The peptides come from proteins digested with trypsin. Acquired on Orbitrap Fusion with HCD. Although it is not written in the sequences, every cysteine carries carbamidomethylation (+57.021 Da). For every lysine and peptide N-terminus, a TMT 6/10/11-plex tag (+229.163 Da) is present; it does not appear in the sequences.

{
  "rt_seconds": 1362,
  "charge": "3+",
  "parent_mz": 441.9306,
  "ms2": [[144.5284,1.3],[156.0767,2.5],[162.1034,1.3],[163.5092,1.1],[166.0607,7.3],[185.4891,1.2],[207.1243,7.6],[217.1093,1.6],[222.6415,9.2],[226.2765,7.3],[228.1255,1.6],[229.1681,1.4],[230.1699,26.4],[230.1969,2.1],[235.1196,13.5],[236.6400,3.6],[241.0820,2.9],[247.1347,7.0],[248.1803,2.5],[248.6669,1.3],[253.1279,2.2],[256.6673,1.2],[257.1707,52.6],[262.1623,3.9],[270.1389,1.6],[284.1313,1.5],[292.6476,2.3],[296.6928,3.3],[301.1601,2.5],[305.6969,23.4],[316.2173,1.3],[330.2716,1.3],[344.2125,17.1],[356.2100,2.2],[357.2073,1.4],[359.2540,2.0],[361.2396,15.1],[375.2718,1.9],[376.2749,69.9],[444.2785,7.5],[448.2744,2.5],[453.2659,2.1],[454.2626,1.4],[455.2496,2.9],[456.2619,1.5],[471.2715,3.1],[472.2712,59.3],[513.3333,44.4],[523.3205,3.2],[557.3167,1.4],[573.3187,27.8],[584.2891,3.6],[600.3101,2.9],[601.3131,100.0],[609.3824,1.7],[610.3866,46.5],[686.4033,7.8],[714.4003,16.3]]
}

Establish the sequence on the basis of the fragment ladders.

In neutral form, the 3+ precursor at m/z 441.9306 has a mass of 1322.770 Da.

y series, C-terminal end first, starting from the mass of water plus a proton (19.018):
y1 376.2749: +357.2571 = K(+229.16)
y2 513.3333: +137.0584 = H
y3 610.3866: +97.0533 = P
MH+ exceeds the last y ion by 713.39, corresponding to a stretch that the mass alone does not identify

b-ion ladder, read starting at the N-terminus, from a single proton (1.007):
b1 344.2125: +343.2052 = N with the terminal +229.16
b2 472.2712: +128.0587 = Q
b3 601.3131: +129.0419 = E
b4 714.4003: +113.0872 = L/I
From the final b ion to the full peptide (MH+, water subtracted): 591.37 = a stretch that the mass alone does not identify

We match the spectrum to NQEIPHK, calculated mass 1322.771 Da. The steps do not tell L from I, so the letters chosen there are not shown by the ladders.

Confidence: very strong, 99%
Marked peaks: 601.3131 is b3; 376.2749 is y1; 472.2712 is b2; 257.1707 is y2(2+); 610.3866 is y3; 513.3333 is y2; 573.3187 is a3; 230.1699 is cleaved tag; 305.6969 is y3(2+); 344.2125 is b1; 714.4003 is b4; 235.1196 is PH internal; 686.4033 is a4; 207.1243 is PH-CO internal; 444.2785 is a2; 584.2891 is b3-NH3; 455.2496 is b2-NH3; 454.2626 is b2-H2O; 316.2173 is a1